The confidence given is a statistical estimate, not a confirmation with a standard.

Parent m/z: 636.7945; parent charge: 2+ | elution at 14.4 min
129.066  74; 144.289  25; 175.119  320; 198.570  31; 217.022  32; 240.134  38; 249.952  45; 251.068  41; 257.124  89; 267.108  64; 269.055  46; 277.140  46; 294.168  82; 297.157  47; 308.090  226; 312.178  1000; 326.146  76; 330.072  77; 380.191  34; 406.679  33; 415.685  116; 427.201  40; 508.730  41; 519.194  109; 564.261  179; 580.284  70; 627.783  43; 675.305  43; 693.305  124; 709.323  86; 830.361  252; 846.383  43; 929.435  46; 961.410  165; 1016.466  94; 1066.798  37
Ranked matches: {"AGQSVHEHDHR": 0.99}
PTMs: none
Error: -0.9 ppm
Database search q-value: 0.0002
Protein: Uncharacterized protein (PTSG_07104, F2UE26)
Observed mass: 1271.574 Da
Stretches of unproven order: A1-G2
Fragment assignments:
b2+	129.07
y1+	175.12
b3+	257.12
int(HE)	267.11
y2-H2O+	294.17
y2+	312.18
b4-H2O+	326.15
y6-H2O++	406.68
y6++	415.69
y3+	427.20
y8++	508.73
int(HEHD)	519.19
y4+	564.26
b6+	580.28
prec-H2O++	627.78
y5-H2O+	675.31
y5+	693.31
b7+	709.32
y6+	830.36
b8+	846.38
y7+	929.44
b9+	961.41
y8+	1016.47

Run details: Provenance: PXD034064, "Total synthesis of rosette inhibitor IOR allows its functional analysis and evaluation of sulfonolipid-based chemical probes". Protease used: trypsin.